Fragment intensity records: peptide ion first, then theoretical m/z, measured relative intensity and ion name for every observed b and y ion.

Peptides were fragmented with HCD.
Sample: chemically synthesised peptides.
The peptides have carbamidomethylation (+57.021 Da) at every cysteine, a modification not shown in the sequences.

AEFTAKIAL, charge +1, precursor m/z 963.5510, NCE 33
201.087 27 b2
203.139 2 y2
316.223 3 y3
348.155 31 b3
444.318 29 y4
449.203 40 b4
515.355 7 y5
520.240 48 b5
616.403 3 y6
648.335 20 b6
761.419 100 b7
763.471 2 y7
832.456 33 b8

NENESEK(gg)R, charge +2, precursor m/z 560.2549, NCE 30
175.119 19 y1
244.093 51 b2
358.136 11 b3
417.257 17 y2
438.712 6 y6^2
487.178 5 b4
503.233 18 y7^2
546.299 15 y3
633.331 56 y4
762.374 41 y5
876.417 100 y6

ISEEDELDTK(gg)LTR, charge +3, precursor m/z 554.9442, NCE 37
175.119 27 y1
201.123 18 b2
276.167 32 y2
316.198 3 y4^2
330.166 3 b3
366.722 4 y5^2
389.251 47 y3
459.209 5 b4
631.389 27 y4
732.436 63 y5
847.463 100 y6
960.547 53 y7
1089.590 20 y8
1204.617 28 y9
1333.659 14 y10

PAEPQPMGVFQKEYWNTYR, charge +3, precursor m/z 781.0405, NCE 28
169.097 37 b2
175.119 7 y1
298.140 64 b3
439.230 3 y3
523.251 10 b5
553.273 7 y4
580.280 5 y8^2
644.309 4 y9^2
717.844 7 y10^2
720.353 3 b13^2
739.352 13 y5
751.344 4 b7
767.378 4 y11^2
795.889 14 y12^2
808.366 4 b8
861.409 6 y13^2
902.416 18 y6
907.434 7 b9
909.935 100 y14^2
973.965 3 y15^2
1022.491 94 y16^2
1031.458 21 y7
1054.503 5 b10
1087.012 11 y17^2
1122.531 15 y18^2
1159.553 11 y8
1287.612 6 y9
1434.680 10 y10
1590.770 5 y12
1818.863 7 y14